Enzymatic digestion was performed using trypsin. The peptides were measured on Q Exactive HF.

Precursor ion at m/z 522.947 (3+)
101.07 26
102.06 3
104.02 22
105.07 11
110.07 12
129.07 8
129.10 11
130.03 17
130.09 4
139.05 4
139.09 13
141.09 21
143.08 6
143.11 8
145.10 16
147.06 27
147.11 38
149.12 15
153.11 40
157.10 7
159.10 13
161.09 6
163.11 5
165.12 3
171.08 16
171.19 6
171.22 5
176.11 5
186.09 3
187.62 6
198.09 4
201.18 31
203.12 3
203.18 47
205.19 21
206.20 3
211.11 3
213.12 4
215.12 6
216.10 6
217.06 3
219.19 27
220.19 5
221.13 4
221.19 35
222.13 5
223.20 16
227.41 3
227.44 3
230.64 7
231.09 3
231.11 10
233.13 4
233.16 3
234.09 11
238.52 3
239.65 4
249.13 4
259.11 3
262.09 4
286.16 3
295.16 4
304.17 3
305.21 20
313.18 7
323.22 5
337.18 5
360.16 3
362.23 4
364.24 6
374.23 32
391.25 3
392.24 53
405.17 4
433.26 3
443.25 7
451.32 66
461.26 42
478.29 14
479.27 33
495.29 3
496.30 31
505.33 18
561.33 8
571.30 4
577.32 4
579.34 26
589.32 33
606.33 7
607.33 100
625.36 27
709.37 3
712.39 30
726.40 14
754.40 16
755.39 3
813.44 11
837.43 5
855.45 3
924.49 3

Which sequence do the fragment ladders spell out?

From precursor m/z 522.947 and charge 3+, the neutral mass comes to 1565.819 Da.

The y-ion series, read from the C-terminus, with a start of 19.018 (water plus a proton):
y1 451.32: +432.30 = K(+304.21)
y ion 625.36: +174.04 = a gap of unknown composition
y ion 712.39: +87.03 = S
y ion 813.44: +101.05 = T
The last y ion falls 753.39 short of MH+, which corresponds to a gap of unknown composition

The b ions, taken from the N-terminus, build up from a proton (1.007):
b1 392.24: +391.23 = S with the terminal +304.21
b2 479.27: +87.03 = S
b3 607.33: +128.06 = Q
b4 754.40: +147.07 = F
b5 855.45: +101.05 = T
Gap between the last b ion and the whole peptide (MH+, less water): 693.37 = a gap of unknown composition

From these steps alone: [+304.2054]-SSQFTS<gap 174.04>K[+304.2054].

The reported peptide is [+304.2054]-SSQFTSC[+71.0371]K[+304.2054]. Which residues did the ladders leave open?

174.04 Da is C[+71.0371], whose residues add up to 174.046.
Its calculated mass is 1565.833 Da, and the precursor gives 1565.819.

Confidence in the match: 0.90
Ion assignments:
b3 607.33
y1 451.32
b1 392.24
b2-H2O 461.26
b3-H2O 589.32
b2 479.27
y3 712.39
y2 625.36
a3 579.34
imm Q 101.07
cleaved tag 305.21
b4 754.40
a4 726.40
y4 813.44
y2 2+ 313.18
a1 364.24
b5-H2O 837.43
b5 855.45